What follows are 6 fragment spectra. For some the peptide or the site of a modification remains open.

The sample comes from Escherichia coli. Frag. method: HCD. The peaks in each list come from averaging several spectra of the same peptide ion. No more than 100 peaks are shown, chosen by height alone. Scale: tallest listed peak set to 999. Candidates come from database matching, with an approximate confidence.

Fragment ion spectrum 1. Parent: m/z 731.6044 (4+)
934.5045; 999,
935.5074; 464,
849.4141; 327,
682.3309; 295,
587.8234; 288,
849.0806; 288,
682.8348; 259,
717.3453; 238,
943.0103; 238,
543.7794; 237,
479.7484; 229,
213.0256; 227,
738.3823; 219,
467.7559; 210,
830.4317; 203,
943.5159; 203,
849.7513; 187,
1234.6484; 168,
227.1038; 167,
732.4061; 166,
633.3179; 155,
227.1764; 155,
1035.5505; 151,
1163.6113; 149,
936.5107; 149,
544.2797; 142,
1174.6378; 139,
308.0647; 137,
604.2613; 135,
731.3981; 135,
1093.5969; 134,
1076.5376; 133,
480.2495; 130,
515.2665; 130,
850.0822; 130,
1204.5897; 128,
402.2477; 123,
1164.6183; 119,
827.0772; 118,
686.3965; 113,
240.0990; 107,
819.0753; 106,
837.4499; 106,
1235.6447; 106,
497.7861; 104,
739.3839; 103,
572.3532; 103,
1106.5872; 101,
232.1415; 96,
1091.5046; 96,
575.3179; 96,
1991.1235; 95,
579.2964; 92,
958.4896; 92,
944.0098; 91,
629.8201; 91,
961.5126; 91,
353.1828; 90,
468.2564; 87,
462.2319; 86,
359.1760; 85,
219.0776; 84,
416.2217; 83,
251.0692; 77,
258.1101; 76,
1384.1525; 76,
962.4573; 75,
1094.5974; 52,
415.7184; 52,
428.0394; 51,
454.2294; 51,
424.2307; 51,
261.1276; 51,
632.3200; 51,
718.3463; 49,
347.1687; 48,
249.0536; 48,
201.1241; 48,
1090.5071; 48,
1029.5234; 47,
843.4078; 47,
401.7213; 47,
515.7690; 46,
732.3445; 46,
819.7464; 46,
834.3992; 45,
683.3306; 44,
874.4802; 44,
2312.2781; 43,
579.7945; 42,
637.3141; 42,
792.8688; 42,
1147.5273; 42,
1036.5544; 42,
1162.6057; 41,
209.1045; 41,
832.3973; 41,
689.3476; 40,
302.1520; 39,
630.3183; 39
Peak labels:
462.2319 y4
575.3179 y5
738.3823 y6
837.4499 y7
934.5045 y8
467.7559 y8^2
1035.5505 y9
1106.5872 y10
1163.6113 y11
1234.6484 y12
1384.1525 y25^2
468.2564 y8^2 13C
739.3839 y6 13C
935.5074 y8 13C
936.5107 y8 13C2
1036.5544 y9 13C
1164.6183 y11 13C
1235.6447 y12 13C
Assignment: RN(deam)NH(ph)KSN(deam)HHGALIQAGATPVYLEASR (confidence 45%) / RNN(deam)H(ph)KSN(deam)HHGALIQAGATPVYLEASR (confidence 40%) / RN(deam)N(deam)H(ph)KSNHHGALIQAGATPVYLEASR (confidence 15%)
Protein: Constitutive ornithine decarboxylase (speC, P21169)

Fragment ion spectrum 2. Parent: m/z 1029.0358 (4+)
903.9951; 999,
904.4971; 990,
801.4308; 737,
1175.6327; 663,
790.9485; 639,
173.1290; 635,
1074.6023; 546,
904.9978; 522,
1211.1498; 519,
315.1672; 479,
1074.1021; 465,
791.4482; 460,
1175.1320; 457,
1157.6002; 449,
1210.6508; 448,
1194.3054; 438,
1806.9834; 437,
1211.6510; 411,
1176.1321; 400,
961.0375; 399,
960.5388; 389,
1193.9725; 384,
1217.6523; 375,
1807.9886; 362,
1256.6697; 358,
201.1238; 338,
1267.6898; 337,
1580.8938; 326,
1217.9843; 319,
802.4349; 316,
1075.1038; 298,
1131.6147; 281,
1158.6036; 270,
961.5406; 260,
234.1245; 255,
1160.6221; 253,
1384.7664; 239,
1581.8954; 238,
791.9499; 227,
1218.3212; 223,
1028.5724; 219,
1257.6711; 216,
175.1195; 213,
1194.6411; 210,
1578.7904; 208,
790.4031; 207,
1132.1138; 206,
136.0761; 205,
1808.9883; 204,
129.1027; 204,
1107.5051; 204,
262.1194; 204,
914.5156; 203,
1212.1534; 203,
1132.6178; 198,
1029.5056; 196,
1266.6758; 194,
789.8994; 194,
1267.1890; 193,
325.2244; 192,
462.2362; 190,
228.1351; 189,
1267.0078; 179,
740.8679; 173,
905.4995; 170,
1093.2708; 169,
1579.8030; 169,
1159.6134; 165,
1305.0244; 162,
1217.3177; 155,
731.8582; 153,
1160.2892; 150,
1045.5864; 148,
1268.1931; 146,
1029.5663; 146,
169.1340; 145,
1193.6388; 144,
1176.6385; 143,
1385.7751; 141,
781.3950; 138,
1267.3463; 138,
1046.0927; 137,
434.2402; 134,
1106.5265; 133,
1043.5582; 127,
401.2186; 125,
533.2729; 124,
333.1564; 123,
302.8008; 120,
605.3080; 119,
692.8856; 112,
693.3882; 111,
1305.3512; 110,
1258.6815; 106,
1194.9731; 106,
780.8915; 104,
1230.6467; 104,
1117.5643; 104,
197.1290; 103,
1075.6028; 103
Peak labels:
175.1195 y1
605.3080 y5
801.4308 y7
401.2186 y7^2
914.5156 y8
1043.5582 y9
1157.6002 y10
1256.6697 y11
1384.7664 y12
692.8856 y12^2
1580.8938 y14
790.9485 y14^2
1806.9834 y16
903.9951 y16^2
960.5388 y17^2
1045.5864 y19^2
1074.1021 y20^2
1131.6147 y21^2
1175.1320 y22^2
1210.6508 y23^2
201.1238 b2
315.1672 b3
462.2362 b4
533.2729 b5
173.1290 a2
434.2402 a4
169.1340 internal PV-28
197.1290 internal PV
228.1351 internal LN
234.1245 internal NF-28
262.1194 internal NF
325.2244 internal PVK
333.1564 internal NFA
136.0761 immonium Y
693.3882 y12^2 13C
791.4482 y14^2 13C
791.9499 y14^2 13C2
802.4349 y7 13C
904.4971 y16^2 13C
904.9978 y16^2 13C2
905.4995 y16^2 13C3
961.0375 y17^2 13C
961.5406 y17^2 13C2
1046.0927 y19^2 13C
1074.6023 y20^2 13C
1075.1038 y20^2 13C2
1075.6028 y20^2 13C3
1132.1138 y21^2 13C
1132.6178 y21^2 13C2
1158.6036 y10 13C
1159.6134 y10 13C2
1175.6327 y22^2 13C
1176.1321 y22^2 13C2
1176.6385 y22^2 13C3
1211.1498 y23^2 13C
1211.6510 y23^2 13C2
1212.1534 y23^2 13C3
1257.6711 y11 13C
1258.6815 y11 13C2
1385.7751 y12 13C
1581.8954 y14 13C
1807.9886 y16 13C
1808.9883 y16 13C2
Assignment: SLNFATSDN(deam)R(cit)PLYVIASDGGLLPEPVKVNELPVLMGER (confidence 98%)
Formula: C183H294N46O59S | Order not shown by the fragments: S1-L2, T6-I15, G20-L21, P23-E24, P25-V26, P32-V33, L34-E37

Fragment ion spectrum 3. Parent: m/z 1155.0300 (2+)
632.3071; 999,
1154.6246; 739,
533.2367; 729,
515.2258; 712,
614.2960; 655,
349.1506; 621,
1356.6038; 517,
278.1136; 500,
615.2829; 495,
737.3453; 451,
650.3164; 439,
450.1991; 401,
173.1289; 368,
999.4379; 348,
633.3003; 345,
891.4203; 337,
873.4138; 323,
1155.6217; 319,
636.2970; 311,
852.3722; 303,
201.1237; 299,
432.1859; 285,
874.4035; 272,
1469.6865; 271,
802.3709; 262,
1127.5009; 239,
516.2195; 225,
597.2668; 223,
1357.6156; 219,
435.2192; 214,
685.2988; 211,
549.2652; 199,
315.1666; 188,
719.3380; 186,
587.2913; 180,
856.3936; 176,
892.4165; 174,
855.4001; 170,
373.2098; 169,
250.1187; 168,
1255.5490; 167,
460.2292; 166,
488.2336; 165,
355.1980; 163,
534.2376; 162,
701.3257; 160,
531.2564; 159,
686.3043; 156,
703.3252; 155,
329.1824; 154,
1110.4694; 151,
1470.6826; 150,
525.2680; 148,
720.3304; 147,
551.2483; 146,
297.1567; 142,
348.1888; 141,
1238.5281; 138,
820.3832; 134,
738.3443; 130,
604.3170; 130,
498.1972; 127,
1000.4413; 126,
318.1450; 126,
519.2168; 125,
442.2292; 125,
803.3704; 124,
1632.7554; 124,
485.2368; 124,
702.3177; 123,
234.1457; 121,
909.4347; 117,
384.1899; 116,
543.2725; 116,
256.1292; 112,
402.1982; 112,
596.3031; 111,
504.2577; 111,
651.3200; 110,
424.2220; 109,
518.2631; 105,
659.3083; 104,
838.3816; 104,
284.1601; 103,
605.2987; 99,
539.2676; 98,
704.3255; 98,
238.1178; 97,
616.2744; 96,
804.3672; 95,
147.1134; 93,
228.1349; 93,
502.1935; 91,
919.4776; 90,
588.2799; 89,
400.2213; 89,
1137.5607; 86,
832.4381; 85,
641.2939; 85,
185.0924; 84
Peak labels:
147.1134 y1
234.1457 y2
348.1888 y3
435.2192 y4
549.2652 y5
636.2970 y6
737.3453 y7
852.3722 y8
999.4379 y9
1127.5009 y10
1255.5490 y11
1356.6038 y12
1469.6865 y13
1632.7554 y14
201.1237 b2
315.1666 b3
402.1982 b4
531.2564 y5-18
719.3380 y7-18
1110.4694 y10-17
1238.5281 y11-17
297.1567 b3-18
384.1899 b4-18
485.2368 b5-18
659.3083 b7-18
173.1289 a2
519.2168 internal QQFD
720.3304 y7-18 13C
738.3443 y7 13C
1000.4413 y9 13C
1357.6156 y12 13C
1470.6826 y13 13C
Assignment: SLNSTSSYLTQQFDTSNSNSK (confidence 99%)
Formula: C95H149N27O40 | Order not shown by the fragments: S1-L2, T5-S7

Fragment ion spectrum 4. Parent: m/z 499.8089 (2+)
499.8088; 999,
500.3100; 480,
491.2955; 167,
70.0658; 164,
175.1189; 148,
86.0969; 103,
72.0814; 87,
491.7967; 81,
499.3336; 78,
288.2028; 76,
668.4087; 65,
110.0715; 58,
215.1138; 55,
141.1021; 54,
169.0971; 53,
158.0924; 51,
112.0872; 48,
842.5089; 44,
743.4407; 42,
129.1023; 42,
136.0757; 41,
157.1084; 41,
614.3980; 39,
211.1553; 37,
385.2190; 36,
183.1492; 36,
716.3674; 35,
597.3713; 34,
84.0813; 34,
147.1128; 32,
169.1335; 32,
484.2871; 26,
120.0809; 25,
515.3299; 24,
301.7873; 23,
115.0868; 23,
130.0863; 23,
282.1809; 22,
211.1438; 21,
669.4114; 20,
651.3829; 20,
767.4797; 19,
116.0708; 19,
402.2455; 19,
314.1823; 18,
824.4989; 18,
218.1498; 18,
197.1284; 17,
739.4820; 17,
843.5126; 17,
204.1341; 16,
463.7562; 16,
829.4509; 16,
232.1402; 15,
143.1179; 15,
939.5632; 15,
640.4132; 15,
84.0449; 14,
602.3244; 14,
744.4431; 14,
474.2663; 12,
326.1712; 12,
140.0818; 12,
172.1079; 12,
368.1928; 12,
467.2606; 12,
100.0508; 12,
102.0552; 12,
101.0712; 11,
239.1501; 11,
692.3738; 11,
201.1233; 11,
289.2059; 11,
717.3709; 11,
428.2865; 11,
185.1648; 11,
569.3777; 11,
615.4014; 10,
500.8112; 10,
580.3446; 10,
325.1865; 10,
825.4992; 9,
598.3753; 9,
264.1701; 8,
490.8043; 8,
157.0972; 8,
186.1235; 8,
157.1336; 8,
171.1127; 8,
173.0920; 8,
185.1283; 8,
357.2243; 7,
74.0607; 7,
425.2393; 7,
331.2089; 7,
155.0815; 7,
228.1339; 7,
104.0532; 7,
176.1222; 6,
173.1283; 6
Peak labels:
175.1189 y1
232.1402 y2
331.2089 y3
402.2455 y4
515.3299 y5
614.3980 y6
743.4407 y7
842.5089 y8
385.2190 b3
484.2871 b4
597.3713 b5
668.4087 b6
767.4797 b7
824.4989 b8
157.1084 y1-18
158.0924 y1-17
215.1138 y2-17
314.1823 y3-17
239.1501 b2-17
368.1928 b3-17
467.2606 b4-17
580.3446 b5-17
651.3829 b6-17
357.2243 a3
569.3777 a5
640.4132 a6
739.4820 a7
490.8043 prec-18^2
491.2955 prec-17^2
499.8088 prec^2
129.1023 internal VG-28
143.1179 internal AV-28
157.0972 internal VG
157.1336 internal IA-28
171.1127 internal AV
185.1283 internal IA
228.1339 internal AVG
72.0814 immonium V
84.0449 immonium E-18
86.0969 immonium L/I
102.0552 immonium E
112.0872 immonium R-17
176.1222 y1 13C
491.7967 prec-17^2 13C
500.3100 prec^2 13C
500.8112 prec^2 13C2
598.3753 b5 13C
615.4014 y6 13C
669.4114 b6 13C
744.4431 y7 13C
825.4992 b8 13C
843.5126 y8 13C
Assignment: RVEVIAVGR (confidence 99%)
Formula: C43H79N15O12 | Protein: Uncharacterized protein in traD-traI intergenic region (P18355) | Order not shown by the fragments: none

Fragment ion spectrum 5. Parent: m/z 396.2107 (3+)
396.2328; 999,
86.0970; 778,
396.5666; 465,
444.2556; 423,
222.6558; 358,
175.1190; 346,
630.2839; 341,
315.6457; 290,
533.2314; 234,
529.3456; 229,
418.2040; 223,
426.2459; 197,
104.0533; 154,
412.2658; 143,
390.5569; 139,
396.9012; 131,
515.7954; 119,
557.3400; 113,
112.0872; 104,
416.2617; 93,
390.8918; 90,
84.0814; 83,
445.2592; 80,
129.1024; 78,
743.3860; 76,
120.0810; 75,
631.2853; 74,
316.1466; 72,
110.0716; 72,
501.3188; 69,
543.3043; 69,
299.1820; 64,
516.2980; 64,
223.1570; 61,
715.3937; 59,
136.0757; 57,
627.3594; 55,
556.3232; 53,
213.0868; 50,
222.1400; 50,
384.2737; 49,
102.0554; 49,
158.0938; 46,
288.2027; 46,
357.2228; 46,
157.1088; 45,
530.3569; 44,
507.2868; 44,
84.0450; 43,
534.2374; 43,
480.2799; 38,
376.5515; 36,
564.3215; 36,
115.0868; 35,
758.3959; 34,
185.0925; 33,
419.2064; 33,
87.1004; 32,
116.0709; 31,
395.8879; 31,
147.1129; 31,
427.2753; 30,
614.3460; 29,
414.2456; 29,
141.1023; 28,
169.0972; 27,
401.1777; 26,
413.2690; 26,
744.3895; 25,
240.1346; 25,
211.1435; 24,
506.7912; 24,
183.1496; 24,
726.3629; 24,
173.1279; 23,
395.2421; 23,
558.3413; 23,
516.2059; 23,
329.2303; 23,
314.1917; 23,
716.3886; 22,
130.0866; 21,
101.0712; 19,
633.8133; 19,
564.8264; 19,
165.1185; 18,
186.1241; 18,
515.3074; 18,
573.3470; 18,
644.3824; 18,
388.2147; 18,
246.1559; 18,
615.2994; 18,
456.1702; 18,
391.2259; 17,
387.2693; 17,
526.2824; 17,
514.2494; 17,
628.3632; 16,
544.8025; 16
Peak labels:
175.1190 y1
418.2040 y3
533.2314 y4
630.2839 y5
315.6457 y5^2
357.2228 b3
444.2556 b4
557.3400 b5
157.1088 y1-18
158.0938 y1-17
401.1777 y3-17
516.2059 y4-17
426.2459 b4-18
329.2303 a3
416.2617 a4
529.3456 a5
183.1496 internal IP-28
185.0925 internal PD-28
211.1435 internal IP
213.0868 internal PD
456.1702 internal PDQD
84.0450 immonium Q-17
86.0970 immonium L/I
101.0712 immonium Q
112.0872 immonium R-17
87.1004 immonium L/I 13C
316.1466 y5^2 13C
419.2064 y3 13C
445.2592 b4 13C
530.3569 a5 13C
534.2374 y4 13C
558.3413 b5 13C
631.2853 y5 13C
Assignment: RSISIPDQDR (confidence 99%)
Formula: C48H83N17O18 | Protein: Long-chain fatty acid transport protein (fadL, P10384) | Order not shown by the fragments: R1-I3, Q8-D9

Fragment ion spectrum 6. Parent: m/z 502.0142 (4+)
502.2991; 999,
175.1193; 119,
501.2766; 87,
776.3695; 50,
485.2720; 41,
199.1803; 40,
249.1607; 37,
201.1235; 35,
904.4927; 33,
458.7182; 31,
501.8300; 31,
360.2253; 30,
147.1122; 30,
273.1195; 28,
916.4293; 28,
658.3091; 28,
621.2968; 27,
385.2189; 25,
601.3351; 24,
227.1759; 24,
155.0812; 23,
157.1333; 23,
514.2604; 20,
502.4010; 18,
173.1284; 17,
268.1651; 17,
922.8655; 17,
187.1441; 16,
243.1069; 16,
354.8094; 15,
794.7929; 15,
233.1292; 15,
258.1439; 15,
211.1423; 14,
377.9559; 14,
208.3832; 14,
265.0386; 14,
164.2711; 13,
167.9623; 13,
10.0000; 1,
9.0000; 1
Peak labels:
147.1122 y1
360.2253 y4
385.2189 b3
514.2604 b4
658.3091 b6
Assignment: RIDESGFDIRLEVDGGVK (confidence 90%)
Formula: C86H141N25O30 | Protein: Ribulose-phosphate 3-epimerase (rpe, P0AG07) | Order not shown by the fragments: R1-D3, S5-G6, F7-D14, G15-V17